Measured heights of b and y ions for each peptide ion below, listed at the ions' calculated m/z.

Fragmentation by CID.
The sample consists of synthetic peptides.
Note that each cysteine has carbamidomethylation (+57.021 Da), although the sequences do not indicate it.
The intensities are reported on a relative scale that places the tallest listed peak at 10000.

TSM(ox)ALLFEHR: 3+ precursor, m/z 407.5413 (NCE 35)
moz:156.593; i:200; annotation:y2++
moz:175.119; i:200; annotation:y1
moz:189.087; i:1000; annotation:b2
moz:294.648; i:1500; annotation:y4++
moz:312.178; i:700; annotation:y2
moz:336.122; i:100; annotation:b3
moz:351.190; i:800; annotation:y5++
moz:441.220; i:1000; annotation:y3
moz:443.251; i:2400; annotation:y7++
moz:516.768; i:10000; annotation:y8++
moz:520.244; i:600; annotation:b5
moz:523.752; i:100; annotation:b9++
moz:560.284; i:3999; annotation:y9++
moz:588.289; i:1300; annotation:y4
moz:633.328; i:500; annotation:b6
moz:701.373; i:300; annotation:y5

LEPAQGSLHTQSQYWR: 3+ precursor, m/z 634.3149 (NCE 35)
moz:243.134; i:625; annotation:b2
moz:625.312; i:208; annotation:b12++
moz:681.831; i:417; annotation:y11++
moz:745.860; i:208; annotation:y12++
moz:829.905; i:10000; annotation:y14++

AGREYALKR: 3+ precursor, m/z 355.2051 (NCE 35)
moz:129.066; i:612; annotation:b2
moz:175.119; i:2245; annotation:y1
moz:207.608; i:816; annotation:b4++
moz:208.653; i:2041; annotation:y3++
moz:244.171; i:1428; annotation:y4++
moz:285.167; i:816; annotation:b3
moz:289.140; i:816; annotation:b5++
moz:303.214; i:5713; annotation:y2
moz:324.659; i:816; annotation:b6++
moz:325.703; i:10000; annotation:y5++
moz:381.201; i:408; annotation:b7++
moz:390.224; i:204; annotation:y6++
moz:414.210; i:4897; annotation:b4
moz:416.298; i:8164; annotation:y3
moz:468.275; i:1428; annotation:y7++
moz:487.335; i:3264; annotation:y4
moz:496.785; i:5508; annotation:y8++
moz:577.273; i:1632; annotation:b5
moz:648.310; i:2449; annotation:b6
moz:650.398; i:204; annotation:y5
moz:761.394; i:408; annotation:b7

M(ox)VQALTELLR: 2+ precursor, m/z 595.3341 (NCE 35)
moz:175.119; i:500; annotation:y1
moz:247.111; i:2200; annotation:b2
moz:288.203; i:1400; annotation:y2
moz:375.170; i:3501; annotation:b3
moz:401.287; i:1801; annotation:y3
moz:446.207; i:2900; annotation:b4
moz:472.282; i:600; annotation:y8++
moz:521.816; i:100; annotation:y9++
moz:530.330; i:2800; annotation:y4
moz:559.291; i:3701; annotation:b5
moz:631.377; i:8701; annotation:y5
moz:660.339; i:1100; annotation:b6
moz:744.461; i:5801; annotation:y6
moz:789.381; i:600; annotation:b7
moz:815.499; i:7900; annotation:y7
moz:902.465; i:1100; annotation:b8
moz:943.557; i:10000; annotation:y8
moz:1015.549; i:1400; annotation:b9
moz:1042.625; i:300; annotation:y9

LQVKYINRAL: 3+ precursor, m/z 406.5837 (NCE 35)
moz:242.150; i:1100; annotation:b2
moz:341.218; i:200; annotation:b3
moz:359.240; i:600; annotation:y3
moz:375.219; i:200; annotation:y6++
moz:439.266; i:700; annotation:y7++
moz:473.283; i:800; annotation:y4
moz:488.801; i:10000; annotation:y8++
moz:543.825; i:3000; annotation:b9++
moz:552.830; i:1400; annotation:y9++
moz:586.367; i:200; annotation:y5
moz:632.377; i:100; annotation:b5
moz:749.430; i:500; annotation:y6

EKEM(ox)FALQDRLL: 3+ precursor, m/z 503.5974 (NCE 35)
moz:245.186; i:400; annotation:y2
moz:258.145; i:200; annotation:b2
moz:258.661; i:200; annotation:y4++
moz:322.690; i:2200; annotation:y5++
moz:341.149; i:100; annotation:b5++
moz:376.668; i:1600; annotation:b6++
moz:379.232; i:3401; annotation:y6++
moz:387.187; i:200; annotation:b3
moz:401.287; i:2300; annotation:y3
moz:414.751; i:1100; annotation:y7++
moz:433.210; i:3301; annotation:b7++
moz:488.285; i:3101; annotation:y8++
moz:516.314; i:6099; annotation:y4
moz:534.223; i:200; annotation:b4
moz:554.753; i:400; annotation:b9++
moz:561.802; i:100; annotation:y9++
moz:626.324; i:600; annotation:y10++
moz:632.803; i:1300; annotation:b10++
moz:644.373; i:10000; annotation:y5
moz:681.291; i:1600; annotation:b5
moz:689.345; i:4500; annotation:b11++
moz:690.371; i:1100; annotation:y11++
moz:752.328; i:800; annotation:b6
moz:757.457; i:3101; annotation:y6
moz:828.494; i:200; annotation:y7
moz:865.412; i:800; annotation:b7

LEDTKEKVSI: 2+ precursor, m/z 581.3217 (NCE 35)
moz:219.134; i:3501; annotation:y2
moz:243.134; i:3501; annotation:b2
moz:318.202; i:500; annotation:y3
moz:352.221; i:300; annotation:y6++
moz:358.161; i:2300; annotation:b3
moz:358.677; i:300; annotation:b6++
moz:402.745; i:2700; annotation:y7++
moz:422.724; i:300; annotation:b7++
moz:446.297; i:1300; annotation:y4
moz:459.209; i:1700; annotation:b4
moz:460.258; i:8901; annotation:y8++
moz:472.258; i:3201; annotation:b8++
moz:515.774; i:6699; annotation:b9++
moz:524.780; i:10000; annotation:y9++
moz:575.340; i:1100; annotation:y5
moz:587.304; i:400; annotation:b5
moz:703.435; i:2200; annotation:y6
moz:716.346; i:1500; annotation:b6
moz:804.483; i:3401; annotation:y7
moz:844.441; i:2300; annotation:b7
moz:919.509; i:5898; annotation:y8
moz:943.509; i:6001; annotation:b8
moz:1030.542; i:600; annotation:b9
moz:1048.552; i:800; annotation:y9

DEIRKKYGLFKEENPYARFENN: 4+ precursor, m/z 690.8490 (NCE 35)
moz:245.077; i:789; annotation:b2
moz:247.104; i:263; annotation:y2
moz:358.161; i:526; annotation:b3
moz:376.146; i:263; annotation:y3
moz:385.730; i:1316; annotation:b6++
moz:417.568; i:526; annotation:b10+++
moz:467.261; i:1316; annotation:b7++
moz:495.772; i:789; annotation:b8++
moz:503.280; i:526; annotation:b12+++
moz:504.236; i:526; annotation:y12+++
moz:505.738; i:4736; annotation:y8++
moz:514.262; i:526; annotation:b4
moz:523.215; i:526; annotation:y4
moz:546.295; i:1578; annotation:b13+++
moz:552.314; i:1578; annotation:b9++
moz:553.258; i:526; annotation:y13+++
moz:562.760; i:526; annotation:y9++
moz:584.309; i:2632; annotation:b14+++
moz:590.953; i:789; annotation:y14+++
moz:609.960; i:1578; annotation:y15+++
moz:616.660; i:4736; annotation:b15+++
moz:625.848; i:5264; annotation:b10++
moz:627.281; i:1053; annotation:y10++
moz:642.357; i:2368; annotation:b5
moz:664.315; i:2106; annotation:y16+++
moz:671.014; i:4211; annotation:b16+++
moz:679.316; i:2632; annotation:y5
moz:707.013; i:1316; annotation:y17+++
moz:746.727; i:2106; annotation:b18+++
moz:749.711; i:263; annotation:y18+++
moz:750.353; i:5264; annotation:y6
moz:754.417; i:1578; annotation:b12++
moz:755.850; i:526; annotation:y12++
moz:770.452; i:1578; annotation:b6
moz:795.750; i:2896; annotation:b19+++
moz:801.745; i:1053; annotation:y19+++
moz:818.938; i:4473; annotation:b13++
moz:829.384; i:1053; annotation:y13++
moz:838.764; i:8159; annotation:b20+++
moz:839.440; i:2368; annotation:y20+++
moz:875.960; i:10000; annotation:b14++
moz:885.926; i:1578; annotation:y14++
moz:913.416; i:4473; annotation:y7
moz:914.437; i:5791; annotation:y15++
moz:924.486; i:263; annotation:b15++
moz:933.515; i:263; annotation:b7
moz:990.537; i:263; annotation:b8
moz:995.968; i:2106; annotation:y16++
moz:1006.018; i:263; annotation:b16++
moz:1010.469; i:2368; annotation:y8

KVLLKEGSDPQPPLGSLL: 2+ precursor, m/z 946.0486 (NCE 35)
moz:341.255; i:100; annotation:b3
moz:454.339; i:300; annotation:b4
moz:582.434; i:500; annotation:b5
moz:599.376; i:500; annotation:y6
moz:696.429; i:10000; annotation:y7
moz:711.476; i:500; annotation:b6
moz:751.932; i:900; annotation:b14++
moz:768.498; i:400; annotation:b7
moz:780.443; i:600; annotation:b15++
moz:824.488; i:1400; annotation:y8
moz:832.467; i:300; annotation:y16++
moz:855.530; i:600; annotation:b8
moz:880.501; i:2500; annotation:b17++
moz:882.001; i:300; annotation:y17++
moz:921.540; i:8398; annotation:y9
moz:970.557; i:9702; annotation:b9
moz:1036.567; i:500; annotation:y10
moz:1067.609; i:300; annotation:b10
moz:1123.599; i:100; annotation:y11
moz:1180.621; i:400; annotation:y12
moz:1195.668; i:6602; annotation:b11
moz:1292.721; i:500; annotation:b12
moz:1309.663; i:500; annotation:y13
moz:1437.758; i:500; annotation:y14
moz:1550.842; i:300; annotation:y15
moz:1663.927; i:100; annotation:y16